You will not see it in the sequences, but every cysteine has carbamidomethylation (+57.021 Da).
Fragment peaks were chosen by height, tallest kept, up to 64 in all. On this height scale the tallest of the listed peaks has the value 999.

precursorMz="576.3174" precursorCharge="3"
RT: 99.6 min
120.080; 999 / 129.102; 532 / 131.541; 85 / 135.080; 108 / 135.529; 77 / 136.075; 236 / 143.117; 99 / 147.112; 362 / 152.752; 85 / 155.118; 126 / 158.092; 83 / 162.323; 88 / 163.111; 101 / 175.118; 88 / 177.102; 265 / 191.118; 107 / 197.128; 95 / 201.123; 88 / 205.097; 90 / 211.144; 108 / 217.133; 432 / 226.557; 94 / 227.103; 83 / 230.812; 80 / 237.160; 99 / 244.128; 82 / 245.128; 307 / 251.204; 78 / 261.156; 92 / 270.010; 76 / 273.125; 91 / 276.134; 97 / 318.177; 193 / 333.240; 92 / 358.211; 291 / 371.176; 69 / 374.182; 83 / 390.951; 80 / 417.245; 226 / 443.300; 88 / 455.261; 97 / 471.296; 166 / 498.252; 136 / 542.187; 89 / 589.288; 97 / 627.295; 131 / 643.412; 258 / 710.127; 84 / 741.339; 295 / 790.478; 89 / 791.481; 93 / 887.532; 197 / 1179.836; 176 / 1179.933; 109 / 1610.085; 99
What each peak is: 120.08 (immonium F) | 129.10 (y1-18) | 147.11 (y1) | 237.16 (b2-17) | 244.13 (y2-17) | 261.16 (y2) | 318.18 (y3) | 358.21 (internal PFL) | 371.18 (b6^2) | 417.25 (y4) | 471.30 (internal PFLL) | 498.25 (b4) | 627.30 (b5) | 643.41 (y6) | 741.34 (b6) | 790.48 (y7) | 887.53 (y8)
Suggested sequence: [Delta:H(2)C(2)]-VKEDENVPFLLVGNK
Assignment confidence: 0.90
Modifications: an acetaldehyde adduct on the N-terminus
Monoisotopic mass: 1725.9301 Da
Share of listed intensity explained: 49%
Bonds covered: 10 of 14
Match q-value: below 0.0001

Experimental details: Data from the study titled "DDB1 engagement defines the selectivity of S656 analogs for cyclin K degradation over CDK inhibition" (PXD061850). The sample material stems from Homo sapiens. Peptides were produced with trypsin as the protease. The mass spectrometer used was Q Exactive HF, with HCD as the fragmentation method.